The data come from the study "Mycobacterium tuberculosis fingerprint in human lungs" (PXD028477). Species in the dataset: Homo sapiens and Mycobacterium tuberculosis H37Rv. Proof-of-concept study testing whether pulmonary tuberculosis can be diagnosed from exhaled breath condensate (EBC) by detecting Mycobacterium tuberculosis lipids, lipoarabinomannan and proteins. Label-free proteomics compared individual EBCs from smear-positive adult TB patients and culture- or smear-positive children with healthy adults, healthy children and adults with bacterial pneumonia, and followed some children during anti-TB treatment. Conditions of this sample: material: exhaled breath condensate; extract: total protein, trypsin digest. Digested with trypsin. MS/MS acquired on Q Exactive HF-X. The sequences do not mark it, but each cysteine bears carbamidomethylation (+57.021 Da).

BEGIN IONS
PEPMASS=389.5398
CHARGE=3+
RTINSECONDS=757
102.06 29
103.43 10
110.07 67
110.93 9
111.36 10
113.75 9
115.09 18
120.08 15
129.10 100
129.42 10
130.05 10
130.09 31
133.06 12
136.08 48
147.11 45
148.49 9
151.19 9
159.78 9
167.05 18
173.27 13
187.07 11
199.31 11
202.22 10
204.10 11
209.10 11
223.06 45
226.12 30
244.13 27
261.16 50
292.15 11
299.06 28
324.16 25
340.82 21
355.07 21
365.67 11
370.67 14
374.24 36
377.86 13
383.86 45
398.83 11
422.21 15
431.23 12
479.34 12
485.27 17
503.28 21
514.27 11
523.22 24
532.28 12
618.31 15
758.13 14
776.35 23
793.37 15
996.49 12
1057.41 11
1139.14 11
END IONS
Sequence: KKYEDEINK
Confidence in the match: very high
Mods: none
Elemental formula: C51H83N13O18
Mass error: -0.3 ppm
Share of listed intensity explained: 47%
Bond coverage: 6 of 8
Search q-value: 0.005
Neutral mass: 1165.598 Da
Marked peaks:
y1 +K: 147.11
y2 +N: 261.16
y3 +I: 374.24
y4 +E: 503.28
y5 +D: 618.31
b2++ +KK: 129.10
b6: 793.37
y1-NH3: 130.09
y2-NH3: 244.13
y4-H2O: 485.27
b4-NH3: 532.28
b5-NH3++: 324.16
b6-NH3: 776.35
prec-NH3+++: 383.86
immonium E: 102.06
immonium Y: 136.08